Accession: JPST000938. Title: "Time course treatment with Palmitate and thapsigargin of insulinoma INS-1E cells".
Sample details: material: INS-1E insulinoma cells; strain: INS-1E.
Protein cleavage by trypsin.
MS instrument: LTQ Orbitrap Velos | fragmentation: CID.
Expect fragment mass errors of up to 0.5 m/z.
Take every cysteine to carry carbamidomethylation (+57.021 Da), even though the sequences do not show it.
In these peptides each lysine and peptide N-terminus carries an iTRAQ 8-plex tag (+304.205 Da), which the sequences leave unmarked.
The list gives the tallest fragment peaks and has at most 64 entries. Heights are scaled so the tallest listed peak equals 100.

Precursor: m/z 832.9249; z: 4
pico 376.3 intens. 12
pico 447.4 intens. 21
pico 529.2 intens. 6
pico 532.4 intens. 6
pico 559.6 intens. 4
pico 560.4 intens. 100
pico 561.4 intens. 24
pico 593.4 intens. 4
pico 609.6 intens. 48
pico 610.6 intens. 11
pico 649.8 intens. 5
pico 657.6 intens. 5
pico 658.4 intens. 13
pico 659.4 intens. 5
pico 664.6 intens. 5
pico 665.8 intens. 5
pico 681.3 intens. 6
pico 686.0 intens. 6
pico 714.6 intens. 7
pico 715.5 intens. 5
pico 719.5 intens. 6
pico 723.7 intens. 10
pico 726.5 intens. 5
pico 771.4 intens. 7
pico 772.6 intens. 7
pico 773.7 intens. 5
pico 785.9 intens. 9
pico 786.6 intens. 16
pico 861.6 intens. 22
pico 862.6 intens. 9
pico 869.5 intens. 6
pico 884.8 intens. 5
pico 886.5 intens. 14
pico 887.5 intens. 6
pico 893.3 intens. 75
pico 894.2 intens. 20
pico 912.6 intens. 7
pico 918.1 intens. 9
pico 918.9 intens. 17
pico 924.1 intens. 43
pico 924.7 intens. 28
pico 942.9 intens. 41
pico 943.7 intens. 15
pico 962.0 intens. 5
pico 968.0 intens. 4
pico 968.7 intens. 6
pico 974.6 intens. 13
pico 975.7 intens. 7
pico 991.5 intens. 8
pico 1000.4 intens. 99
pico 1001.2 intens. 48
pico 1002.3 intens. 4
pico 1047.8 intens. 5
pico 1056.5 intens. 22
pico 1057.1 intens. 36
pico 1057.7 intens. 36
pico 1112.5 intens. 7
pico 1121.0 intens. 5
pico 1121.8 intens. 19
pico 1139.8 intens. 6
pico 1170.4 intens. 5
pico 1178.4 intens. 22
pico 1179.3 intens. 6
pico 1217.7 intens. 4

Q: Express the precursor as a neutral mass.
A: 3327.670 Da, i.e. (m/z − 1.00728) × 4.

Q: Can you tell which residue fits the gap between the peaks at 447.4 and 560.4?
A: That is a gap of 113.0, so it matches leucine or isoleucine (L/I) (residue mass 113.1).

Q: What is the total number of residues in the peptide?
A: 28 amino acid residues.

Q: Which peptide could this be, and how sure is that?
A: AALPGM[+15.9949]LNELDVDVNEGSLM[+15.9949]ELQGHIAR
Estimated confidence: confident

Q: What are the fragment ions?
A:
* 376.3 = b1
* 447.4 = b2
* 532.4 = a3
* 560.4 = b3
* 561.4 = b3 isotope
* 609.6 = b9^2+
* 714.6 = b5
* 785.9 = y14^2+ or y21^3+
* 861.6 = b6
* 862.6 = b6 isotope
* 893.3 = y16^2+
* 924.1 = y25^3+
* 942.9 = y17^2+
* 974.6 = b7
* 975.7 = b7 isotope
* 1000.4 = y18^2+
* 1056.5 = y19^2+
* 1178.4 = y21^2+
* 1217.7 = b9